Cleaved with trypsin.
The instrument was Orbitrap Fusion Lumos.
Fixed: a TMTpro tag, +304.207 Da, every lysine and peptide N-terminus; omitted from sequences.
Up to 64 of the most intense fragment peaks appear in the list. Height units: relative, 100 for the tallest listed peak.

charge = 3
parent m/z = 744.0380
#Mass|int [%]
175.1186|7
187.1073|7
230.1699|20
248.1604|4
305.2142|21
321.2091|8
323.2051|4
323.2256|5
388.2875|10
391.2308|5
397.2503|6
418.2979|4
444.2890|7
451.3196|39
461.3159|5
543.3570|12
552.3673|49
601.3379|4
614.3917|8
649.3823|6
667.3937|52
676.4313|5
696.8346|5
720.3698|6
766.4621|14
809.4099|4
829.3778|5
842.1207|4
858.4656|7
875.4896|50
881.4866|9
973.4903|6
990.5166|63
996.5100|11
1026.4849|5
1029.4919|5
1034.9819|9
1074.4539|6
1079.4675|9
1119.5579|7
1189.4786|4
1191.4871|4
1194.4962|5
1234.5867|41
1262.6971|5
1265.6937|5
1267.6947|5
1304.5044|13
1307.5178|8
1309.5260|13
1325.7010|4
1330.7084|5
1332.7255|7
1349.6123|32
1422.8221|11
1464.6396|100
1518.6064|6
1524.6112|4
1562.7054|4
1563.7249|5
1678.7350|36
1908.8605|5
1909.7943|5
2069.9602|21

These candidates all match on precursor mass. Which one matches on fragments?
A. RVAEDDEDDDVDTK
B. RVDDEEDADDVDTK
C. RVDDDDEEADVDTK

Candidate A. Matching the b and y ions to the spectrum gives 14 for A, 12 for B and 10 for C.

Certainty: 0.99
Peaks accounted for:
ion	m/z
y1 +K	451.3196
y2 +T	552.3673
y3 +D	667.3937
y4 +V	766.4621
y5 +D	881.4866
y6 +D	996.5100
b1 +R	461.3159
b5	875.4896
b6 +D	990.5166
b7 +E	1119.5579
b8 +D	1234.5867
b9 +D	1349.6123
b10 +D	1464.6396
b12 +VD	1678.7350
y3-H2O	649.3823
b2-NH3	543.3570
b3-NH3	614.3917
b5-NH3	858.4656
b6-NH3	973.4903
intact tag	305.2142